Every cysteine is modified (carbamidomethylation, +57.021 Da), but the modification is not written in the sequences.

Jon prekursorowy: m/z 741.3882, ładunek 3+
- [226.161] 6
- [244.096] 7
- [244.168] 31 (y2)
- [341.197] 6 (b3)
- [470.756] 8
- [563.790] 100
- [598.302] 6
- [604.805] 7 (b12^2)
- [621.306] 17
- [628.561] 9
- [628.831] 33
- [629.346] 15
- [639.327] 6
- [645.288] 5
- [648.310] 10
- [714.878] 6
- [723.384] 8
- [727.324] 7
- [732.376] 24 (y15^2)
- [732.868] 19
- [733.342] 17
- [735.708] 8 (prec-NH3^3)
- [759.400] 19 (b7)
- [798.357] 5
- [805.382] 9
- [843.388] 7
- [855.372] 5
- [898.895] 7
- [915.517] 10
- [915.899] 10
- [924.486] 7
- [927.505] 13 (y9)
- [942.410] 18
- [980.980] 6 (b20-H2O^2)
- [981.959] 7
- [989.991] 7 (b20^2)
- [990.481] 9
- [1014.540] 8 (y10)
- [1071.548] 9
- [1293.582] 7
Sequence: PSRPPSHPSAHGSPAPVSTMPK
Confidence in the match: 0.90
PTMs: none
Molecular formula: C96H152N30O29S
Calculated mass: 2221.1062 Da
Error: +16.4 ppm
Explained intensity: 25%
Backbone bonds with an ion: 5 of 21
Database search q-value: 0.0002
Source protein: Ataxin-2 (ATXN2, Q99700)
Position in protein: 592-613
Precursor neutral mass: 2221.143 Da

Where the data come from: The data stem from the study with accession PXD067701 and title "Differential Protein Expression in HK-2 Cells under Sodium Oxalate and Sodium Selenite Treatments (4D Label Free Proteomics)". The sample under study is from Homo sapiens. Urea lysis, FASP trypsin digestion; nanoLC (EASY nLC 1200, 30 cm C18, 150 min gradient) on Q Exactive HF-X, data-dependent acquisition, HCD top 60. Sample details: strain: HK-2; material: cells. Proteins were proteolysed with trypsin. Fragmentation | HCD.